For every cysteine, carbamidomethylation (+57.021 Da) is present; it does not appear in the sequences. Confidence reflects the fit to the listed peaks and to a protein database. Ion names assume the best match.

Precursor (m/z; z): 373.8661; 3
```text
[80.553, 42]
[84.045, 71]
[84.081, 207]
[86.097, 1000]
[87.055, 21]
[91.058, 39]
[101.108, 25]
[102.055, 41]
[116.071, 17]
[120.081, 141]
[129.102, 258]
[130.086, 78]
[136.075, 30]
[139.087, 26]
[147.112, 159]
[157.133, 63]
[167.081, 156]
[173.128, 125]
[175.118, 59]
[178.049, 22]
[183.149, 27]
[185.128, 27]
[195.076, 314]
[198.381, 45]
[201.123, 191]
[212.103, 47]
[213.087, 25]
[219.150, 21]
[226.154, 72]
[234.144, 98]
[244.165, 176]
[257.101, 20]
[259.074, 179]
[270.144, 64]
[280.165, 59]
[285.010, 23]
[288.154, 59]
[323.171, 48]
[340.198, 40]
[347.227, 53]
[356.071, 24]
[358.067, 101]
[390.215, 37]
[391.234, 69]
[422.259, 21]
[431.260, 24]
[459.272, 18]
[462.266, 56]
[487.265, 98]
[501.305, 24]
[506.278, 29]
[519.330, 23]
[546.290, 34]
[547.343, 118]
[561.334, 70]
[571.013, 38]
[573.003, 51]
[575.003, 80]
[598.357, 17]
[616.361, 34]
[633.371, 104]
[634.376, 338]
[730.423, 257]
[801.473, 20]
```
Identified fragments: 84.045 (imm(E-H2O)), 84.081 (imm(K-NH3)), 86.097 (imm(L/I)), 87.055 (imm(N)), 101.108 (imm(K)), 102.055 (a1+), 120.081 (imm(F)), 129.102 (y1-H2O+), 130.086 (y1-NH3+), 147.112 (y1+), 212.103 (internal PN), 213.087 (b2-CH4SO+), 226.154 (y2-H2O+), 244.165 (y2+), 259.074 (b2-H2O+), 340.198 (internal PNK), 390.215 (internal NKF), 391.234 (y3+), 422.259 (y7++), 487.265 (y8-NH3++), 519.330 (y4+), 633.371 (y5+), 730.423 (y6+)
Peptide call: EM(ox)LPNKFPK (99%)
Share of listed intensity explained: 54%
Backbone bonds with an ion: 7 of 8
Residues the ladder does not order: E1-M2

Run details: Organism of origin: Schistosoma mansoni. Conditions of this sample: material: esophageal fragment of adult worm; time: adult, 45 days after mouse infection. Enzyme: trypsin. Instrument | Q Exactive HF.